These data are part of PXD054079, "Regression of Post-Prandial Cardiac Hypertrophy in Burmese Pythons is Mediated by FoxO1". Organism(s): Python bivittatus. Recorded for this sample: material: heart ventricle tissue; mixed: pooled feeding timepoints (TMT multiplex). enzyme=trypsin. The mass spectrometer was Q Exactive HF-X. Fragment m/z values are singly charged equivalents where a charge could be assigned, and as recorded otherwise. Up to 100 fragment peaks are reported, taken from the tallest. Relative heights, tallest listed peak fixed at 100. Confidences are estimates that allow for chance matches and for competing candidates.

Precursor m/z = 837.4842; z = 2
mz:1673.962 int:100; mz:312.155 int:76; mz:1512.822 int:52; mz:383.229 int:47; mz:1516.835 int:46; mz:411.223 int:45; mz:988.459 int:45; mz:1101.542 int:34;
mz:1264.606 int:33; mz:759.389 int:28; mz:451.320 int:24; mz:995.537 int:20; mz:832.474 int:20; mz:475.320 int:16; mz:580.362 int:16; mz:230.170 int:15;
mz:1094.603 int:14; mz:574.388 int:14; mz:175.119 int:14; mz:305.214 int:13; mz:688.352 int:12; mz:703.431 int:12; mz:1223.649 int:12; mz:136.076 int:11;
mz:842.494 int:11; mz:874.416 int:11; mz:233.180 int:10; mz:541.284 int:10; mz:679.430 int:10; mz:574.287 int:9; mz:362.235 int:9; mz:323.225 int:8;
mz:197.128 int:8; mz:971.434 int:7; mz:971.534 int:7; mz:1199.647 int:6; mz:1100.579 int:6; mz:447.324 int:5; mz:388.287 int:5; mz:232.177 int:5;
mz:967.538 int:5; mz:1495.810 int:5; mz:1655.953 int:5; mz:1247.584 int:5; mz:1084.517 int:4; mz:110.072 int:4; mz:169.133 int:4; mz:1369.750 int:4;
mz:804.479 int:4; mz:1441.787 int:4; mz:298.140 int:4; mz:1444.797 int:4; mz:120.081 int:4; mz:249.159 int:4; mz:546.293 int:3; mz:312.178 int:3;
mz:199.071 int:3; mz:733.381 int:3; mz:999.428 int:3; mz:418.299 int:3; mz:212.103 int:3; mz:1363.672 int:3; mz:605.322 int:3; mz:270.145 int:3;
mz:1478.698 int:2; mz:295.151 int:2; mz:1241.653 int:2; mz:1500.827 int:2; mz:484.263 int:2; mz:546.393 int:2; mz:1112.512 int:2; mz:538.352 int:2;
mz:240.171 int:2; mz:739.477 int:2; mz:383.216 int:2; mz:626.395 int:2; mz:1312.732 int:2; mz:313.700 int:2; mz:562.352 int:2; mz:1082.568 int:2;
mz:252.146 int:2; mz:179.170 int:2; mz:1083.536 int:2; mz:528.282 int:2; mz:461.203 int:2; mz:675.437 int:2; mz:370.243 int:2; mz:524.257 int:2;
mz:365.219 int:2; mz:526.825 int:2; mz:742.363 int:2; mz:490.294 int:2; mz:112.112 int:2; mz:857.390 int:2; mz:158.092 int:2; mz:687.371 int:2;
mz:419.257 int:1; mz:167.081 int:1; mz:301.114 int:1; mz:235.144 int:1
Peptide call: [TMTpro]-GLVEEYVEK[TMTpro]
Reliability: firm
Elemental formula: C64[13C]14H126N12[15N]4O23 | Theoretical neutral mass: 1672.9533 Da | Bond coverage: 8 of 8 | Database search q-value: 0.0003 | Source protein: Mapk-regulated corepressor-interacting protein 1 (MCRIP1, A0A9F2WIK6) | Order not shown by the fragments: none
Peak identities: 451.320 [y1], 580.362 [y2], 679.430 [y3], 842.494 [y4], 971.534 [y5], 1100.579 [y6], 1199.647 [y7], 1312.732 [y8], 362.235 [b1], 475.320 [b2], 574.388 [b3], 703.431 [b4], 832.474 [b5], 995.537 [b6], 1094.603 [b7], 1223.649 [b8], 562.352 [y2-H2O], 1082.568 [y6-H2O], 447.324 [a2], 546.393 [a3], 675.437 [a4], 804.479 [a5], 967.538 [a6], 1673.962 [precursor], 136.076 [Y immonium], 305.214 [whole tag]